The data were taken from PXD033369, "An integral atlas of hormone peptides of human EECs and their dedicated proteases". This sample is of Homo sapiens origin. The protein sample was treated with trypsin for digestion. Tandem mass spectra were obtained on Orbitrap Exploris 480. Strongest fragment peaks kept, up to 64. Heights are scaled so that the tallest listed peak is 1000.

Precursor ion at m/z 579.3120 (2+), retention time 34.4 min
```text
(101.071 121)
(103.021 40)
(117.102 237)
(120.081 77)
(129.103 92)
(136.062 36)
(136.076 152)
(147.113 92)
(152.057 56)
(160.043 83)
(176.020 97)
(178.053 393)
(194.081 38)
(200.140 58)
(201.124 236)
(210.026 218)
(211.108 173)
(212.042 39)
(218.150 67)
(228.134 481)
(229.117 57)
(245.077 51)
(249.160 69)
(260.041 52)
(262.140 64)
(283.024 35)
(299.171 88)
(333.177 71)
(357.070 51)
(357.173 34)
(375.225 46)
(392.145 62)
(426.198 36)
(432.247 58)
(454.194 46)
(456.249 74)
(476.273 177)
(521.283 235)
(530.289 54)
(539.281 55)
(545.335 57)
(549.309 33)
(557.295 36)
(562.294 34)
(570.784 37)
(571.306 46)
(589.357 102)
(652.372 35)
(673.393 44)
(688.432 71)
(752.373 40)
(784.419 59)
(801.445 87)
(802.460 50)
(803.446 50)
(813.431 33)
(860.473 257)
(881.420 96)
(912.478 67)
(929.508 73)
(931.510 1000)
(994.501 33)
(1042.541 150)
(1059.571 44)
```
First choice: DLQQQLVDAK
Posterior probability: 0.99
Mods: none
Monoisotopic mass: 1156.6088 Da
Error: +0.6 ppm
Bonds covered: 8 of 9
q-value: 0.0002
Species: Homo sapiens
Neutral mass: 1156.609 Da
Order not shown by the fragments: D1-L2
Peak assignments:
101.071 → Imm-Q
129.103 → y1-H2O
147.113 → y1
200.140 → y2-H2O
201.124 → a2
211.108 → b2-H2O
218.150 → y2
229.117 → b2
333.177 → y3
357.173 → b3
432.247 → y4
456.249 → y8-H2O++
545.335 → y5
673.393 → y6
784.419 → y7-NH3
801.445 → y7
912.478 → y8-NH3
929.508 → y8
994.501 → b9-NH3